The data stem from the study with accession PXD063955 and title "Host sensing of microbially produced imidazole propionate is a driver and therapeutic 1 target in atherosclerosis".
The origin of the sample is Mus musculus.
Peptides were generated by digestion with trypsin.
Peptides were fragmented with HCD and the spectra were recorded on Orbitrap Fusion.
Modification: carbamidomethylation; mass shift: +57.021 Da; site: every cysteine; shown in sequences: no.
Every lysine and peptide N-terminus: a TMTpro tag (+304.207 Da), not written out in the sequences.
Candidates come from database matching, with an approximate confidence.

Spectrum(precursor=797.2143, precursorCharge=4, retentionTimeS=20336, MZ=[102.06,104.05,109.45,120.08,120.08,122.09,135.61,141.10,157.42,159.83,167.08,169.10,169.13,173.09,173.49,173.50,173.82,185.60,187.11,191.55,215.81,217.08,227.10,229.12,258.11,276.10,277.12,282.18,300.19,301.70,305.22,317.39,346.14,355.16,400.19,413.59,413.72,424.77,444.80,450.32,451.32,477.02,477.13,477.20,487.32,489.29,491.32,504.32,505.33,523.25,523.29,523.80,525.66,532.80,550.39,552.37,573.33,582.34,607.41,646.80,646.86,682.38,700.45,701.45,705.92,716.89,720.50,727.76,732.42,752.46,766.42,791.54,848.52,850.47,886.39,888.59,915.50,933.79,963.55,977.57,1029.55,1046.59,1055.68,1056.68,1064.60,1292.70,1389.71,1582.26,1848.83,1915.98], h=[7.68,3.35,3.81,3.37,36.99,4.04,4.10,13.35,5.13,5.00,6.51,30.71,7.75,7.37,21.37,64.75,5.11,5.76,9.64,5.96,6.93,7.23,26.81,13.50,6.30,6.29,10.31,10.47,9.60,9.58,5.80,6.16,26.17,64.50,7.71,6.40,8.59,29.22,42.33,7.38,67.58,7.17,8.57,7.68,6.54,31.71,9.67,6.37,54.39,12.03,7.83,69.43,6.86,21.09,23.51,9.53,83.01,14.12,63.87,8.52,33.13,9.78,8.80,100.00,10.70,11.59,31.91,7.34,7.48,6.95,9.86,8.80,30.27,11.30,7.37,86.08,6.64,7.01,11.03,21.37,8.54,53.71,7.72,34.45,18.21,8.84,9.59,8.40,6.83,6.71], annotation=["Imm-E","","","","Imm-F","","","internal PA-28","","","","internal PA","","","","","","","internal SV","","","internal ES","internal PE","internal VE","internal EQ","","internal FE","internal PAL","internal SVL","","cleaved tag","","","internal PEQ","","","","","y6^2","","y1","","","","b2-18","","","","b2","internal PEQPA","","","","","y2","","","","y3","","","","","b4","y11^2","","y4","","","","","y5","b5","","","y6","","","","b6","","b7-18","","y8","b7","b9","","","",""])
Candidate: TVPVFESVEASVLLPEQPAPALGVK (confidence 99%)
Modified residues: only the fixed ones; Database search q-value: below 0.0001; Source protein: Transducin beta-like protein 3 (Tbl3, Q8C4J7); Organism: Mus musculus; Precursor neutral mass: 3184.828 Da; Order not shown by the fragments: T1-V2, P3-V4, V8-E9, A10-L14, P15-Q17, P18-A19